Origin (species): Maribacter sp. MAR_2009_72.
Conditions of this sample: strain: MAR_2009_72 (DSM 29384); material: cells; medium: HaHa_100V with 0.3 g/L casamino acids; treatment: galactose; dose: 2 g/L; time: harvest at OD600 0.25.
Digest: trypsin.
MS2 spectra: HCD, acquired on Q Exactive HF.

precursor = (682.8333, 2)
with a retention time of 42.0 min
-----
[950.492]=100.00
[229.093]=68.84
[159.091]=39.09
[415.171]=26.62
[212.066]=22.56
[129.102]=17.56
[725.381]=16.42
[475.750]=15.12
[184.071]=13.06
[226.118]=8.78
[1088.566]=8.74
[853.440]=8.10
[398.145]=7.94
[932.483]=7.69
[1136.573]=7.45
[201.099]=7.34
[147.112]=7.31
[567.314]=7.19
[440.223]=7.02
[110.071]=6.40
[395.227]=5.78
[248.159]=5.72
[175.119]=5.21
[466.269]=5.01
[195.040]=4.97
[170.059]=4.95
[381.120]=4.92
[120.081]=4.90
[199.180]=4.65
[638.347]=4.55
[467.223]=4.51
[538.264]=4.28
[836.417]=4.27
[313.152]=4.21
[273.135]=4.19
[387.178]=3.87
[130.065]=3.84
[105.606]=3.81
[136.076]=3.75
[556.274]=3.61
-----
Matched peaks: y1+ 147.11 | y2+ 248.16 | y3+ 395.23 | y4+ 466.27 | y5+ 567.31 | y6+ 638.35 | y7+ 725.38 | y8+ 853.44 | y9+ 950.49 | y9++ 475.75 | y10+ 1136.57 | b2+ 229.09 | b3+ 415.17 | y1-H2O+ 129.10 | y8-NH3+ 836.42 | y9-H2O+ 932.48 | b2-NH3+ 212.07 | b3-NH3+ 398.15 | a2+ 201.10 | a3+ 387.18 | internal-PQ 226.12 | internal-PQS 313.15 | internal-PQSATA 556.27 | imm(F) 120.08 | imm(W) 159.09
Putative peptide: NNWPQSATAFTK
Reliability: 0.99
Lower-ranked matches: none in contention
Monoisotopic mass: 1363.6521 Da
Precursor error: -0.0 ppm
Bond coverage: 10 of 11
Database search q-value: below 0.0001
Precursor neutral mass: 1363.652 Da